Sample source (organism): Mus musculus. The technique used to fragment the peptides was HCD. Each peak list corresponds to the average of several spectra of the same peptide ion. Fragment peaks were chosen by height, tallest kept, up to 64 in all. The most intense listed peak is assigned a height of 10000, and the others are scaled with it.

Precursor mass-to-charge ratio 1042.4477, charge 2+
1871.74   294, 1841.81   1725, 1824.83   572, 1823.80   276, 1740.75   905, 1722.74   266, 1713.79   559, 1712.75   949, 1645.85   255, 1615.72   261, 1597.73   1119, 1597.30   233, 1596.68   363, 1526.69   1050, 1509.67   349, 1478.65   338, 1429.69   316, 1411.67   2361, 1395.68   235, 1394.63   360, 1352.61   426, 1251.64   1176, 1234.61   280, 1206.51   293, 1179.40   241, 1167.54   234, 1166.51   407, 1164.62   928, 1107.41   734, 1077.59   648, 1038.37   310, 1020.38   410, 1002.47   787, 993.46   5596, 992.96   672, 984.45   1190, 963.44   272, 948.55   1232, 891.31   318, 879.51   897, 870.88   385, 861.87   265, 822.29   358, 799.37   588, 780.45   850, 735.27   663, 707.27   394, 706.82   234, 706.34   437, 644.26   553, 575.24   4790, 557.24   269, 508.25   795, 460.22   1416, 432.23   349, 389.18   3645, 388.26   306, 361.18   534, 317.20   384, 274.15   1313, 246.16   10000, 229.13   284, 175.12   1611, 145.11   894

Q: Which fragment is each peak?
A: y1 at 175.12; y2 at 246.16; y3 at 361.18; y4 at 508.25; y5 at 780.45; y6 at 879.51; b1 at 274.15; b2 at 389.18; b3 at 460.22; b4 at 575.24; b5 at 735.27; b8 at 1038.37; y2-NH3 at 229.13; y7-H3PO4 at 948.55; y8-H3PO4 at 1077.59; y9-H3PO4 at 1164.62; y10-H3PO4 at 1251.64; y11-H3PO4 at 1411.67; y11-H3PO4++ at 706.34; y12-H3PO4 at 1526.69; y13-H3PO4 at 1597.73; y13-H3PO4++ at 799.37; y14-H3PO4 at 1712.75; b4-H2O at 557.24; b8-H2O at 1020.38; b9-H3PO4 at 1107.41; b11-H3PO4 at 1478.65; b13-H3PO4 at 1740.75; b13-H3PO4++ at 870.88; a5 at 707.27; precursor-H3PO4++ at 993.46; tag ion at 145.11

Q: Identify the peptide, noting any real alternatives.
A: [iTRAQ4plex]-EDADC[Carbamidomethyl]SSES[Phospho]VK[iTRAQ4plex]FDAR, 98%

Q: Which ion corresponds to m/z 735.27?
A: Ion: b5. m/z: 735.27. Corresponds to the first 5 residues (EDADC), charge 1+.

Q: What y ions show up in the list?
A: y1, y2, y3, y4, y5 and y6.

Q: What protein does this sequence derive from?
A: Macrophage scavenger receptor types I and II (Msr1, P30204), residues 17 to 31.

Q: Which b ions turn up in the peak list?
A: b1, b2, b3, b4, b5 and b8.